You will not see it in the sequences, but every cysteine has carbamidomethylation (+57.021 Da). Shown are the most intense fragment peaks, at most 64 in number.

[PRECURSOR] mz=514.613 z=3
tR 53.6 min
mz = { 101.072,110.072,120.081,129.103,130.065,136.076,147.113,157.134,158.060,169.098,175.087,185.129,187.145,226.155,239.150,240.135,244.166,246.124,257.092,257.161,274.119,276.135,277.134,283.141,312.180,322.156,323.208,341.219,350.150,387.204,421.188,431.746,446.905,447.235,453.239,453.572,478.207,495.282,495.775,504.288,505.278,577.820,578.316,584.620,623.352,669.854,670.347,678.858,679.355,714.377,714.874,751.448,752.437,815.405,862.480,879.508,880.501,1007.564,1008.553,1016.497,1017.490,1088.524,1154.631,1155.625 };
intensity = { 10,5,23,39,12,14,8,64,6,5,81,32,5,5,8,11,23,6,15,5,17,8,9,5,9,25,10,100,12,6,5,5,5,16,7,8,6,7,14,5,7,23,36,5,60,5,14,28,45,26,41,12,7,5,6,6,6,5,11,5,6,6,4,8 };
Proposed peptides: {"LAWYQQKPGQPPK via the M+1 peak": "highly likely"}
PTMs: none | Theoretical neutral mass: 1539.8198 Da | Matched intensity: 62% | Backbone bonds with an ion: 9 of 12 | Measured neutral mass: 1540.817 Da (M+1 peak)
Interpreted peaks: {"immonium Q": 101.072, "y(1)-H2O+": 129.103, "immonium Y": 136.076, "y(1)+": 147.113, "a(2)+": 157.134, "b(2)+": 185.129, "y(2)-H2O+": 226.155, "y(2)+": 244.166, "int. QK": 257.161, "int. PGQ": 283.141, "y(6)++": 312.180, "int. WY-CO": 322.156, "y(3)-H2O+": 323.208, "y(3)+": 341.219, "int. WY": 350.150, "int. AWY": 421.188, "y(8)-NH3++": 431.746, "int. WYQ": 478.207, "y(9)-NH3++": 495.775, "y(9)++": 504.288, "y(6)+": 623.352, "y(11)-NH3++": 670.347, "y(11)++": 678.858, "y(11)++ M+1": 679.355, "y(12)++": 714.377, "y(12)++ M+1": 714.874, "y(7)+": 751.448, "y(8)-NH3+": 862.480, "y(8)+": 879.508, "y(9)+": 1007.564}

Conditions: Origin (species): Homo sapiens. Experimental condition: strain: SH-SY5Y; material: cells; genotype: tetracycline-inducible TrkA expression, induced; treatment: NGF, unstimulated control (SILAC mix); method: Q Exactive, triple SILAC labelling; extract: TrkA interactome pull-down; silac time points: 0, 5, 10 min. Fragmented using HCD.